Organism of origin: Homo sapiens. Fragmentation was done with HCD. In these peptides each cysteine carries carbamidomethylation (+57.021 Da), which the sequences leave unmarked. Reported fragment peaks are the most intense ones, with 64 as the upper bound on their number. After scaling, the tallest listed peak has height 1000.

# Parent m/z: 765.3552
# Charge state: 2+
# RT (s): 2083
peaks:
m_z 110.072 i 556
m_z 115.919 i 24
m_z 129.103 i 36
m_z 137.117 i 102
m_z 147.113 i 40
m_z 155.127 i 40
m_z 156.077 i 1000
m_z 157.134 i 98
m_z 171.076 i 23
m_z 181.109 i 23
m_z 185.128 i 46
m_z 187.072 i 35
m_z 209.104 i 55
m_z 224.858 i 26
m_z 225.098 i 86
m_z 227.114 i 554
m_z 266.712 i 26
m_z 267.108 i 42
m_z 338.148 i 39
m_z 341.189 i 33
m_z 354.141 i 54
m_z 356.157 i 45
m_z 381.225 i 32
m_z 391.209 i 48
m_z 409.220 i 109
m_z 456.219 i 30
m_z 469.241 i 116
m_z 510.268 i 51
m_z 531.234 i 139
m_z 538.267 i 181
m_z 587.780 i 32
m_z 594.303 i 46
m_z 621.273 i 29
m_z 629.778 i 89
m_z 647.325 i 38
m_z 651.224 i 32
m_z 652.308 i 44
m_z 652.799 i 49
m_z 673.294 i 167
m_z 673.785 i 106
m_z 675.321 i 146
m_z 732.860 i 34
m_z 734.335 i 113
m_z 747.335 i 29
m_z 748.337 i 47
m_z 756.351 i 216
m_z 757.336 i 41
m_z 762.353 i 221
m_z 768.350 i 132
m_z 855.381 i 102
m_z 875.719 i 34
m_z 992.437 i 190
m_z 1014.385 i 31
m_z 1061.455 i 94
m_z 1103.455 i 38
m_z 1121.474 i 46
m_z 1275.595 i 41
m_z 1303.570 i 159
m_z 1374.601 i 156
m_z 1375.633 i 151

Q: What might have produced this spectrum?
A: AISHEHSPSDLEAH
Conf.: 99%
Other contenders: nothing close

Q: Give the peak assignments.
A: 156.08 (y1+); 227.11 (y2+); 356.16 (y3+); 469.24 (y4+); 768.35 (y7+); 855.38 (y8+); 992.44 (y9+); 1121.47 (y10+); 629.78 (y11++); 673.29 (y12++); 185.13 (b2+); 409.22 (b4+); 538.27 (b5+); 675.32 (b6+); 762.35 (b7+); 1061.46 (b10+); 531.23 (b10++); 587.78 (b11++); 1303.57 (b12+); 652.31 (b12++); 209.10 (y2-H2O+); 338.15 (y3-H2O+); 1103.46 (y10-H2O+); 391.21 (b4-H2O+); 157.13 (a2+); 381.23 (a4+); 510.27 (a5+); 647.33 (a6+); 1275.60 (a12+); 756.35 (parent-H2O++); 225.10 (internal SH); 267.11 (internal HE); 354.14 (internal SHE); 110.07 (imm H)

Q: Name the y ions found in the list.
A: y1, y2, y3, y4, y7, y8, y9, y10, y11 and y12.

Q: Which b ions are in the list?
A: b2, b4, b5, b6, b7, b10, b11 and b12.

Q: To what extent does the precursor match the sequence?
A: Using the theoretical m/z of 765.3526, one obtains an error of +3.4 ppm.

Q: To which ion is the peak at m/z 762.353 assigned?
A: m/z 762.353 is b7+: the first 7 residues (AISHEHS), charge 1+.